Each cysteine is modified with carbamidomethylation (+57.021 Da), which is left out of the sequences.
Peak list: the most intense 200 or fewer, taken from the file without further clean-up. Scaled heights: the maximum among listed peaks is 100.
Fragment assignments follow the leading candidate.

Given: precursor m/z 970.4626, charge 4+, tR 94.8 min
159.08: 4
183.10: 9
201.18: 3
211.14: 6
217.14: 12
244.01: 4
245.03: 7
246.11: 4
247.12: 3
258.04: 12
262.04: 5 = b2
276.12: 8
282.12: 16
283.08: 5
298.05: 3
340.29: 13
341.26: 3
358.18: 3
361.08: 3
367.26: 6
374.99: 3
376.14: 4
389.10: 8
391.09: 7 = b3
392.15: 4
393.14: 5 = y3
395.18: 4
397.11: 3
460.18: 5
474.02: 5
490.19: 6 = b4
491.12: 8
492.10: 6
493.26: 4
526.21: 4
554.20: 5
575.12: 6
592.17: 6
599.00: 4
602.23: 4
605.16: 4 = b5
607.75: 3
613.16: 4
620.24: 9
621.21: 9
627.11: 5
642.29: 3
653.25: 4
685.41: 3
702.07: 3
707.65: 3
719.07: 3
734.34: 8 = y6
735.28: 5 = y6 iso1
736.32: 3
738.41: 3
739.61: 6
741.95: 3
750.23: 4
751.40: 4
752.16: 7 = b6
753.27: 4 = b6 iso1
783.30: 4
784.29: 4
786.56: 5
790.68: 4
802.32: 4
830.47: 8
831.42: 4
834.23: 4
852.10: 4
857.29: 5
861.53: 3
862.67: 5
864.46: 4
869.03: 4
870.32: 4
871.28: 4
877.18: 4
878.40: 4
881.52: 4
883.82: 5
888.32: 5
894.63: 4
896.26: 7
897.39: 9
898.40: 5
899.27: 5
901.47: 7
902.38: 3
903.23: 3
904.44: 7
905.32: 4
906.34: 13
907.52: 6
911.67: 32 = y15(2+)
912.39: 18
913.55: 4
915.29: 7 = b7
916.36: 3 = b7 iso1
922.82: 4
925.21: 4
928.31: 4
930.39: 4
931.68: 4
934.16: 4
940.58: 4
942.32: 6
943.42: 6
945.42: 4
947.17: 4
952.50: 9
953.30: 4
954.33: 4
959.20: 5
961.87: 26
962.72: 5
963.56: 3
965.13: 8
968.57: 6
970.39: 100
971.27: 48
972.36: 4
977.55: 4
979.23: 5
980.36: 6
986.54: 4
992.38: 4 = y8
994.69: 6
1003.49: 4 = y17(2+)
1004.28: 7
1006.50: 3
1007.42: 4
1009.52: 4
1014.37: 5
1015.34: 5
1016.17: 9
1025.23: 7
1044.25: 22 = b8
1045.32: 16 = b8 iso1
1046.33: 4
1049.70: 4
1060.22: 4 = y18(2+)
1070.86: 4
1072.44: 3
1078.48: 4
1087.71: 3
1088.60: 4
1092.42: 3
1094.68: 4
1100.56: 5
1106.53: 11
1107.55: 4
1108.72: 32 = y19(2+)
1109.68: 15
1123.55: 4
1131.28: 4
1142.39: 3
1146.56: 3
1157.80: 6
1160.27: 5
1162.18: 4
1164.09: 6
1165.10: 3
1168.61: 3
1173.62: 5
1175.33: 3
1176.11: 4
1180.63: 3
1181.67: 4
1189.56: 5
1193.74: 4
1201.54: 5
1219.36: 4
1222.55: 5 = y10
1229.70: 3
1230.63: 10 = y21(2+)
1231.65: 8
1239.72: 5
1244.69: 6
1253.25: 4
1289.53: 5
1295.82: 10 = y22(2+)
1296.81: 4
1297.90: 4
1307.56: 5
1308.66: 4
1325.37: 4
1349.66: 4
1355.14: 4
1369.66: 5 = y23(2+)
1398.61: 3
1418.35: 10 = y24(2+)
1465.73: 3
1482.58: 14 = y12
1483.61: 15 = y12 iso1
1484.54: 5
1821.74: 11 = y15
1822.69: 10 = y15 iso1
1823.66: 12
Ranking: {"M(+15.99)NEVDFYEPFMDEPIAIPNKPYTEEELVEFVK": "99%"}
Theoretical neutral mass: 3877.7994 Da
Bonds covered: 19 of 31
Protein: Calsequestrin-2 (CASQ2, O14958)
Position in protein: 211-242
Taxon: Homo sapiens
Measured neutral mass: 3877.821 Da

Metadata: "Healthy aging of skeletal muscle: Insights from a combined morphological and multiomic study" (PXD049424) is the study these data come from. The biological source of the sample is Homo sapiens. Digestion protease: trypsin. Acquisition details: instrument Orbitrap Fusion Lumos, fragmentation HCD. Fragment m/z values are accurate only to about 0.5.